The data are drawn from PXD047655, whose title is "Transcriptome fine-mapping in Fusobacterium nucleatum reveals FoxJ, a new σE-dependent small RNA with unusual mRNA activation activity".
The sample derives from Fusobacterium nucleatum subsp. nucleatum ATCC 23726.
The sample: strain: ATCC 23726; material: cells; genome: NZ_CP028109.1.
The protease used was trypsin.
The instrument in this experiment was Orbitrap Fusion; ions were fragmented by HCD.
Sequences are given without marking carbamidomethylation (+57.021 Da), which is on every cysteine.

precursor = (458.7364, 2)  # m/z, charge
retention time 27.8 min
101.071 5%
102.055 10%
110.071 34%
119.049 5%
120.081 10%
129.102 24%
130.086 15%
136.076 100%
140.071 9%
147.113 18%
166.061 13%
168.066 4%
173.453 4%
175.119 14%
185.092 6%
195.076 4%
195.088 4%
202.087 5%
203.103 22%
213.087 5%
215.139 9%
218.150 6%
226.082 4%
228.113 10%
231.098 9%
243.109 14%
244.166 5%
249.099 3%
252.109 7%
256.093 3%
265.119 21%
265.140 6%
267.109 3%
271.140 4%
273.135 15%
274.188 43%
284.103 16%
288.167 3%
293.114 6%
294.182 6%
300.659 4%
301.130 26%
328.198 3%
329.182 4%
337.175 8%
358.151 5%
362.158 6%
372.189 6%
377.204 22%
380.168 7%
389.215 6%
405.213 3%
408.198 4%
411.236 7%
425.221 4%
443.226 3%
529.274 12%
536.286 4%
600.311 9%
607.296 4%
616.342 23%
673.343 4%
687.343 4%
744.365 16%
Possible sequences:
1. YHGVNQAK [confident]
PTMs: none | Formula: C40H61N13O12 | Theoretical neutral mass: 915.4563 Da | Intensity explained: 45% | Neutral mass: 915.458 Da | Cleavage: one end was not made by the enzyme | Order not fixed by the main ion series: V4-Q6
Explained peaks:
m/z 147.113: y_1
m/z 218.150: y_2
m/z 616.342: y_6
m/z 377.204: y_7(2+)
m/z 301.130: b_2
m/z 358.151: b_3
m/z 129.102: y_1-H2O
m/z 130.086: y_1-NH3
m/z 328.198: y_3-H2O
m/z 329.182: y_3-NH3
m/z 443.226: y_4-NH3
m/z 273.135: a_2
m/z 271.140: GVN internal
m/z 408.198: HGVN internal
m/z 101.071: immonium Q
m/z 110.071: immonium H
m/z 136.076: immonium Y